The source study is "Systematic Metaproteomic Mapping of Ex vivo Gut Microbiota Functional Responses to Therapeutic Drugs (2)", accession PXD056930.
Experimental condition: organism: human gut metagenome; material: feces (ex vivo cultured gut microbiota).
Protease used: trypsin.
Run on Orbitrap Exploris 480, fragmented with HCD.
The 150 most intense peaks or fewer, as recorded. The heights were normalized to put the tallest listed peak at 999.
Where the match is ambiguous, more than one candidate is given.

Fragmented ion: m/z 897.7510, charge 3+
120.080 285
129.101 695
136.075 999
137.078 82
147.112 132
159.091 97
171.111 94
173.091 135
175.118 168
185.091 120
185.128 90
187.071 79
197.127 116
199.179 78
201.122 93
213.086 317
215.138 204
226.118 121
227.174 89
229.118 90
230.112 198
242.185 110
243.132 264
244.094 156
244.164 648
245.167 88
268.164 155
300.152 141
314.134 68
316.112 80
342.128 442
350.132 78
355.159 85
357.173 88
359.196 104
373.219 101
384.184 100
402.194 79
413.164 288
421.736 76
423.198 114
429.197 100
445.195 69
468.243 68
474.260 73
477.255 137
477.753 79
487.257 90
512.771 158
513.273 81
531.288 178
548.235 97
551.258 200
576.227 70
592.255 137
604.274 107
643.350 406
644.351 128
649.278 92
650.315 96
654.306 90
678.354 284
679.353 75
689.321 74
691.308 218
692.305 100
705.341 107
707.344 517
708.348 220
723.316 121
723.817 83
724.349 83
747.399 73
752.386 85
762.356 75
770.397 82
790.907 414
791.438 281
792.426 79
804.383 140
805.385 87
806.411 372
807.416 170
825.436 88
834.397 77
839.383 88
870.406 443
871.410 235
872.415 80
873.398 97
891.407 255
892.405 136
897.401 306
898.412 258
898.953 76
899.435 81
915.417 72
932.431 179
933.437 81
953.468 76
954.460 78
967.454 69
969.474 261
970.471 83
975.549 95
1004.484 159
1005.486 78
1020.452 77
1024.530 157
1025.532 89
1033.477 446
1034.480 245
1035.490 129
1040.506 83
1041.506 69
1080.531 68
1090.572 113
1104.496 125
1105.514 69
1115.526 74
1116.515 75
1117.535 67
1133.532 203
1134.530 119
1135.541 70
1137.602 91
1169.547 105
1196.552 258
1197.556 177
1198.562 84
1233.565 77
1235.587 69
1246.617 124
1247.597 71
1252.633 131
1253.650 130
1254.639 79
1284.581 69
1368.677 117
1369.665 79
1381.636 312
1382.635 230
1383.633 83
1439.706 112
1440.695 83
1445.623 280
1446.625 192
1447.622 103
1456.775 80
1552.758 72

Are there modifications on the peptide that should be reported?
Modified: yes (oxidation on M22).

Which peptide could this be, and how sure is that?
IESDFLGELEIPDEAYYGVQTM(ox)R
Certainty: almost certain
Other candidates: nothing close

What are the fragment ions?
120.080 immonium F, 136.075 immonium Y, 137.078 immonium Y 13C, 175.118 y1, 215.138 a2, 243.132 b2, 300.152 int LGE, 316.112 int DEA, 342.128 int PDE, 350.132 int SDF, 413.164 int PDEA, 423.198 y3, 429.197 int GELE, 445.195 b4, 487.257 y4-CH4SO, 551.258 y4, 576.227 int PDEAY, 592.255 b5, 643.350 y6-CH4SO, 644.351 y6-CH4SO 13C, 650.315 y5, 705.341 b6, 707.344 y6, 708.348 y6 13C, 723.316 y12++, 723.817 y12++ 13C, 762.356 b7, 806.411 y7-CH4SO, 807.416 y7-CH4SO 13C, 870.406 y7, 871.410 y7 13C, 872.415 y7 13C2, 873.398 b8-H2O, 891.407 b8, 892.405 b8 13C, 969.474 y8-CH4SO, 970.471 y8-CH4SO 13C, 1004.484 b9, 1005.486 b9 13C, 1033.477 y8, 1034.480 y8 13C, 1035.490 y8 13C2, 1040.506 y9-CH4SO, 1041.506 y9-CH4SO 13C, 1104.496 y9, 1115.526 b10-H2O, 1133.532 b10, 1134.530 b10 13C, 1135.541 b10 13C2, 1169.547 y10-CH4SO, 1246.617 b11, 1284.581 y11-CH4SO, 1381.636 y12-CH4SO, 1382.635 y12-CH4SO 13C, 1383.633 y12-CH4SO 13C2, 1445.623 y12, 1446.625 y12 13C, 1447.622 y12 13C2
Another precursor seems to contribute: ATLKPEGQQALDQLYTQLSNMDPK, charge 3, m/z 897.13; its peaks: 147.112 y1, 173.091 b2, 244.164 y2, 604.274 y5, 691.308 y6, 804.383 y7, 825.436 b8, 1024.530 b10, 1196.552 y10